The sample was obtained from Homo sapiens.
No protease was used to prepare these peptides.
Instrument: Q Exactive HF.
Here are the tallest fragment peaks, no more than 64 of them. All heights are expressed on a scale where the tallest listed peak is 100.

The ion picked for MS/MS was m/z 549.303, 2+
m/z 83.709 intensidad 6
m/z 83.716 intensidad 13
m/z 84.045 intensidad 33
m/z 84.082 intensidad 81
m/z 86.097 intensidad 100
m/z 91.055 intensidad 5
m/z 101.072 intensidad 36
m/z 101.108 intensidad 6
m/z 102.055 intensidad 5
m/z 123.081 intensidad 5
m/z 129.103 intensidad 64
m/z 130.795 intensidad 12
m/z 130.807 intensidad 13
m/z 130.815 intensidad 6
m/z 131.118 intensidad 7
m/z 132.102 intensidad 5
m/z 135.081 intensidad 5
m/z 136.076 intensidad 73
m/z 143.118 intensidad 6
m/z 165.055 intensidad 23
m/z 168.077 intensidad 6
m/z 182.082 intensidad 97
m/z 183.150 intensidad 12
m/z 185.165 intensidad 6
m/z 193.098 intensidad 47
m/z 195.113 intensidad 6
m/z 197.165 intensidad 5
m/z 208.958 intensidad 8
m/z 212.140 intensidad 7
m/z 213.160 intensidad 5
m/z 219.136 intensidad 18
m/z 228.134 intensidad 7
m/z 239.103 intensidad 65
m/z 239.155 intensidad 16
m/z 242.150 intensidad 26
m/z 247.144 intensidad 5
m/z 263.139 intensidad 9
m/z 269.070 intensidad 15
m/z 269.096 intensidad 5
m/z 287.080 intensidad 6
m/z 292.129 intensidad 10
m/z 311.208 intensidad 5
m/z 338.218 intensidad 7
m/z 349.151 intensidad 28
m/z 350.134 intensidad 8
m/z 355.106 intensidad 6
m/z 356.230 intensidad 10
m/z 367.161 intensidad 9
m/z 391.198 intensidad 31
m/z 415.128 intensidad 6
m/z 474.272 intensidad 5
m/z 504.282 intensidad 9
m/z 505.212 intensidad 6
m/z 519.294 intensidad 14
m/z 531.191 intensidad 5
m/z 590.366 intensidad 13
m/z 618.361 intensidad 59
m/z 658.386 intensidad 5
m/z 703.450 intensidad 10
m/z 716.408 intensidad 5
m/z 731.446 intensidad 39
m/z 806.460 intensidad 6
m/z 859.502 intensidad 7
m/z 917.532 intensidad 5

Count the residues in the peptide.
It contains 9 residues.

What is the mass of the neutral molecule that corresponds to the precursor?
1096.591 Da, found by subtracting 1.00728 from the m/z and multiplying the difference by 2.

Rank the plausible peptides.
KVQYVIQGY
Confidence: 99%

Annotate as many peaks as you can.
immonium Q-NH3	84.045
immonium K-NH3	84.082
immonium L/I	86.097
immonium Q	101.072
a1	101.108
immonium Y	136.076
y1	182.082
internal VI-CO	185.165
internal VI	213.160
internal VQ	228.134
y2	239.103
internal IQ	242.150
internal YV	263.139
internal QY	292.129
b3-H2O	338.218
y3-H2O	349.151
y3-NH3	350.134
b3	356.230
y3	367.161
internal VQY	391.198
internal QYVI	504.282
b4	519.294
a5	590.366
b5	618.361
a6	703.450
b6	731.446
b7	859.502

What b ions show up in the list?
b3, b4, b5, b6 and b7.